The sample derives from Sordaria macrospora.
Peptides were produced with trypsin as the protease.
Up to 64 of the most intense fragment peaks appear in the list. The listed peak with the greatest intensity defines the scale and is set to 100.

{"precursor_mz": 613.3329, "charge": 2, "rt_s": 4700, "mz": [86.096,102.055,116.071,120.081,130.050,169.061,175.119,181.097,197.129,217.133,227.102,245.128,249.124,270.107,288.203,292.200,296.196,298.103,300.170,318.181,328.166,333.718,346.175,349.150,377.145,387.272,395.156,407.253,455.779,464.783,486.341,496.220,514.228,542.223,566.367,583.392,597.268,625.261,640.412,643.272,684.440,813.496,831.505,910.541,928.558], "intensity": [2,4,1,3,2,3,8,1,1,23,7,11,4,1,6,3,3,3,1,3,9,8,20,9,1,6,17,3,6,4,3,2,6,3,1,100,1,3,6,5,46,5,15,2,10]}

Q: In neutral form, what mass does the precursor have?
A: 1224.651 Da, obtained as 2 × (m/z − 1.00728).

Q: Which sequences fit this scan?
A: (-17.03)-QGEPFTPVVLR
Confidence in the match: secure, 99%

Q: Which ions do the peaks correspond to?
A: 583.392 = y5; 684.440 = y6; 217.133 = internal-PF-CO; 346.175 = internal-PFT; 395.156 = b4; 831.505 = y7; 245.128 = internal-PF; 928.558 = y8; 328.166 = internal-PFT-H2O; 175.119 = y1; 333.718 = y6-H2O^2; 227.102 = internal-EP; 455.779 = y8-H2O^2; 288.203 = y2; 387.272 = y3; 514.228 = a5; 643.272 = b6; 813.496 = y7-H2O; 102.055 = imm. E; 249.124 = internal-FT; 464.783 = y8^2; 298.103 = b3; 120.081 = imm. F; 486.341 = y4; 542.223 = b5; 296.196 = internal-PVV; 625.261 = b6-H2O; 169.061 = b2; 407.253 = y7-H2O^2; 292.200 = y5^2; 910.541 = y8-H2O; 86.096 = imm. L/I; 197.129 = internal-PV; 566.367 = y5-NH3; 270.107 = a3; 377.145 = b4-H2O